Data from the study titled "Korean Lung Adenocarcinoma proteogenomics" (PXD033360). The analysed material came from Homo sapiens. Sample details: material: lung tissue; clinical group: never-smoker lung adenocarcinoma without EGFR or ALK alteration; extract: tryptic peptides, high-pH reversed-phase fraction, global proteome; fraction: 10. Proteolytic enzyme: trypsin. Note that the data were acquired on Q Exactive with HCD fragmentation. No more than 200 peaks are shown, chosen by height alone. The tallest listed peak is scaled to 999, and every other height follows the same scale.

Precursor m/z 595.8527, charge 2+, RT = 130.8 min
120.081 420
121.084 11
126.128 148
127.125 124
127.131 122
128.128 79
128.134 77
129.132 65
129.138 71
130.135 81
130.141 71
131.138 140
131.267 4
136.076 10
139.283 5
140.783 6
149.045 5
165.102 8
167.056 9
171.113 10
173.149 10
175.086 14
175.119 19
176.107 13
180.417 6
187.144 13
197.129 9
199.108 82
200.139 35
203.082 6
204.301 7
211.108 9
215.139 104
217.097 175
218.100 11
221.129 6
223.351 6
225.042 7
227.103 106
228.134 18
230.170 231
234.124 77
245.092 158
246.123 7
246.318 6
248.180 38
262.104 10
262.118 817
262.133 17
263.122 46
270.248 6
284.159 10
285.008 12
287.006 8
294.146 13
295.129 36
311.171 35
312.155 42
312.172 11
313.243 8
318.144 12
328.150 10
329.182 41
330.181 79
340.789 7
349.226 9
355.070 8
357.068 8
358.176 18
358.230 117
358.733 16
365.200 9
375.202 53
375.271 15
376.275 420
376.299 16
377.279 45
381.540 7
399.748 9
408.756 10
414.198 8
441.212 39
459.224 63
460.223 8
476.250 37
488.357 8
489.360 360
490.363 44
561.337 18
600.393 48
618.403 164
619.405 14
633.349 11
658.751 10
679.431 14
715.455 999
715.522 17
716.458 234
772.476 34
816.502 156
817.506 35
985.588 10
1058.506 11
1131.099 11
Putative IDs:
1. FNITPEIK[+229.1629] - firm
Theoretical neutral mass: 1189.6910 Da | Intensity explained: 87% | Backbone bonds with an ion: 6 of 7 | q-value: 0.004 | From protein: Carnitine O-acetyltransferase (CRAT, P43155) | Protein positions: 383-390 | Neutral mass: 1189.691 Da | Order taken from the database: F1-N2
Ion assignments:
715.46 → y4
262.12 → b2
120.08 → immonium F
376.28 → y1
489.36 → y2
716.46 → y4 isotope
230.17 → cleaved tag
618.40 → y3
245.09 → b2-NH3
816.50 → y5
126.13 → reporter
131.14 → reporter
127.13 → reporter
127.13 → reporter
358.23 → y4 2+
227.10 → int. PE
215.14 → int. IT
199.11 → int. TP
130.14 → reporter
128.13 → reporter
128.13 → reporter
234.12 → a2
130.14 → reporter
129.14 → reporter
129.13 → reporter
459.22 → b4-NH3
375.20 → b3
600.39 → y3-H2O
263.12 → b2 isotope
377.28 → y1 isotope
490.36 → y2 isotope
329.18 → int. NIT
476.25 → b4
817.51 → y5 isotope
200.14 → int. NI-CO
311.17 → int. NIT-H2O
228.13 → int. NI
358.18 → b3-NH3
358.73 → y4 2+ isotope
619.41 → y3 isotope
187.14 → int. IT-CO
312.17 → int. NIT-H2O isotope
121.08 → immonium F isotope
328.15 → int. TPE
171.11 → int. TP-CO
408.76 → y5 2+
349.23 → y4-H2O 2+
197.13 → int. IT-H2O
399.75 → y5-H2O 2+